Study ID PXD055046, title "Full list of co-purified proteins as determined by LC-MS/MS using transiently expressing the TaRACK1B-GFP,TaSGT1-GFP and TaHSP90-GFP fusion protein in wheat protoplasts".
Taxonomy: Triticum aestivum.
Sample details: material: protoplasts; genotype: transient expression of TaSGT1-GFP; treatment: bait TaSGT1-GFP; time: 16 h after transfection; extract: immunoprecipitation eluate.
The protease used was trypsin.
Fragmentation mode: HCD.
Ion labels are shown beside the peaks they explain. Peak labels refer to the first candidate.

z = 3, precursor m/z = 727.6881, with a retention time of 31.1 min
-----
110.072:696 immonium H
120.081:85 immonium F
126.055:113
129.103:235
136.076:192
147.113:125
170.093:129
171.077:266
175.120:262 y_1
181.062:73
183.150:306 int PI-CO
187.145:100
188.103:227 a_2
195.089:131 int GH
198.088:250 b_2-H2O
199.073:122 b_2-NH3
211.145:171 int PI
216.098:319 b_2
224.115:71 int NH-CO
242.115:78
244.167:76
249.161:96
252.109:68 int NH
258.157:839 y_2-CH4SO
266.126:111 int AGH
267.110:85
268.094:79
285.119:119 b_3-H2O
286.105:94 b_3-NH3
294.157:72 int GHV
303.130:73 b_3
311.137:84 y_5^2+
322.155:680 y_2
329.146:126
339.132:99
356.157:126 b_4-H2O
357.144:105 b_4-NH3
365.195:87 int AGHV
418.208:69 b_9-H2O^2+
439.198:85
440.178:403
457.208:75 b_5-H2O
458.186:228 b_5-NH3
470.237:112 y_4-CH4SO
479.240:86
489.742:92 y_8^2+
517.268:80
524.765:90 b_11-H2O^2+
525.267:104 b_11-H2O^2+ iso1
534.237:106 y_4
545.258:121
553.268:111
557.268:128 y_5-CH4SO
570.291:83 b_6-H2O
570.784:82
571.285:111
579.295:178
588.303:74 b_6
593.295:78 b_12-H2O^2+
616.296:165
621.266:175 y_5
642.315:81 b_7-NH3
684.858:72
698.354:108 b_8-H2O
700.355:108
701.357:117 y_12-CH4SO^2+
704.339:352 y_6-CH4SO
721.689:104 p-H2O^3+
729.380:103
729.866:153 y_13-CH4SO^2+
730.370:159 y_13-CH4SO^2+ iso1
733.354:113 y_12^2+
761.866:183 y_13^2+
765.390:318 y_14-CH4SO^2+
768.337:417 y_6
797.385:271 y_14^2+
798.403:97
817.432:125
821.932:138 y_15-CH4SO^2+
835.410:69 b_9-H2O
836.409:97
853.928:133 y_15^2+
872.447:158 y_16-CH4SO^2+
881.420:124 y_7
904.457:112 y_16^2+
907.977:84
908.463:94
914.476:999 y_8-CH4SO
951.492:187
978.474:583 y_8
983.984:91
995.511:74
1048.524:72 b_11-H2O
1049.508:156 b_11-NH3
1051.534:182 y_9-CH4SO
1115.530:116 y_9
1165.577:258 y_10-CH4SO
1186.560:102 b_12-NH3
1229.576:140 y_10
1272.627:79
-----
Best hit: QSSATLAGHVNHPIFSPDM(ox)R
How sure: secure
Runners-up: n/a
Modified residues: oxidation on M19; Molecular formula: C93H145N29O30S; Theoretical neutral mass: 2180.0433 Da; Error: -0.4 ppm; Explained intensity: 73%; Cleavages seen: 16 of 19; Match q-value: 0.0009